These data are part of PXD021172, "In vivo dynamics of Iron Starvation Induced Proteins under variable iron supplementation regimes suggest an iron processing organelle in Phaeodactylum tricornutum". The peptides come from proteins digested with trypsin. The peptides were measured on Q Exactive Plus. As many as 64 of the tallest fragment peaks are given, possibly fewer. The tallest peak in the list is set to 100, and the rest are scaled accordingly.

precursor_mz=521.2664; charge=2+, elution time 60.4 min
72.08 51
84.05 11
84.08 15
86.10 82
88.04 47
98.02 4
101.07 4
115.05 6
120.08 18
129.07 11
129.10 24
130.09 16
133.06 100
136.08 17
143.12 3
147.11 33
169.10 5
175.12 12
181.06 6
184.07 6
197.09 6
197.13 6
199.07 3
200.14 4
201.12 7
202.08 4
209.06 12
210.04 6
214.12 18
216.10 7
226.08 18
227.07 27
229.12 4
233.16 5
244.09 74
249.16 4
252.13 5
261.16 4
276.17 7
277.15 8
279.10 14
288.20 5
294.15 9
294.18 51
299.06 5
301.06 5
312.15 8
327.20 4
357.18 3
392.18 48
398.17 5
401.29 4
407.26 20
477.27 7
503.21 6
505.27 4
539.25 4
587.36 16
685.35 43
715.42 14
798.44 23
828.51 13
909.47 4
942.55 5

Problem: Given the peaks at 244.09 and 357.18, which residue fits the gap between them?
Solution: A residue mass of 113.08, that of leucine or isoleucine (L/I), matches the observed gap of 113.09.

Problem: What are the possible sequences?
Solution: DQIYDIFK - near certain, 99%

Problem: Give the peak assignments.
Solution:
* 84.05 = imm(Q-17)
* 84.08 = imm(K-17)
* 86.10 = imm(L/I)
* 88.04 = a1
* 101.07 = imm(Q)
* 120.08 = imm(F)
* 129.10 = y1-18
* 130.09 = y1-17
* 136.08 = imm(Y)
* 147.11 = y1
* 201.12 = int(DI-28)
* 216.10 = a2
* 226.08 = b2-18
* 227.07 = b2-17
* 229.12 = int(DI)
* 233.16 = int(IF-28)
* 244.09 = b2
* 261.16 = int(IF)
* 276.17 = y2-18
* 277.15 = y2-17
* 279.10 = int(YD)
* 294.18 = y2
* 357.18 = b3
* 392.18 = int(IYD)
* 407.26 = y3
* 503.21 = b4-17
* 505.27 = y4-17
* 539.25 = int(YDIF)
* 685.35 = y5
* 798.44 = y6
* 909.47 = y7-17

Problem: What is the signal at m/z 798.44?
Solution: The ion y6 gives the peak at m/z 798.44; it corresponds to the last 6 residues (IYDIFK), charge 1+.

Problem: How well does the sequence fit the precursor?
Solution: Computed m/z 521.2662, giving +0.4 ppm error.

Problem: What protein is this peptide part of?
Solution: RNA helicase (PTTT1_LOCUS44432, A0A8J9X627), residues 113 to 120.